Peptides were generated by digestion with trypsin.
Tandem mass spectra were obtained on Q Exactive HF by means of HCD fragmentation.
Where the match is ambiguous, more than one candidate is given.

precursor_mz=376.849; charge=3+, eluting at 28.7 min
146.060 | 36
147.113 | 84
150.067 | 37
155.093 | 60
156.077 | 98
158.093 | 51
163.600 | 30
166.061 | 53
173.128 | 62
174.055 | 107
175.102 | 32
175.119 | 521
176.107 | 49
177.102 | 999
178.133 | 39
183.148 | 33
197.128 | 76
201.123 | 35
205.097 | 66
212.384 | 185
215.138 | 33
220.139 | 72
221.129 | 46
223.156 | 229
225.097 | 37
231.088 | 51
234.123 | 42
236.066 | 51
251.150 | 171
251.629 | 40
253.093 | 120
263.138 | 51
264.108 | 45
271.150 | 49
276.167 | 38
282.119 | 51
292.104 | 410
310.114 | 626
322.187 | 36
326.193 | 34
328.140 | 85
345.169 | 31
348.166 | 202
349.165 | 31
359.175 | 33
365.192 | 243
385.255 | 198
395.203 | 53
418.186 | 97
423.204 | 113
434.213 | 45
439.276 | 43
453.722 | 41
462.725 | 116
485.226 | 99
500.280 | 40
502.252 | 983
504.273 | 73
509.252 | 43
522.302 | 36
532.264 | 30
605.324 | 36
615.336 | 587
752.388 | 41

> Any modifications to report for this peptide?
Yes. To be listed: oxidation to kynurenine on W8.

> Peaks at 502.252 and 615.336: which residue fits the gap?
For a gap of 113.084, the match is leucine or isoleucine (L/I), with residue mass 113.084.

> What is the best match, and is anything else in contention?
1) GFGDHIHW[Trp->Kynurenin]R, good, 90%

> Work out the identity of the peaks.
158.093 -> y1-NH3, 175.119 -> y1, 177.102 -> a2, 205.097 -> b2, 223.156 -> int. HI-CO, 225.097 -> int. DH-CO, 234.123 -> a3, 251.150 -> int. HI, 251.629 -> y3++, 253.093 -> int. DH, 310.114 -> int. GDH, 328.140 -> int. HW[Trp->Kynurenin], 348.166 -> y2-NH3, 365.192 -> y2, 434.213 -> y6++, 453.722 -> y7-H2O++, 462.725 -> y7++, 485.226 -> y3-NH3, 502.252 -> y3, 615.336 -> y4, 752.388 -> y5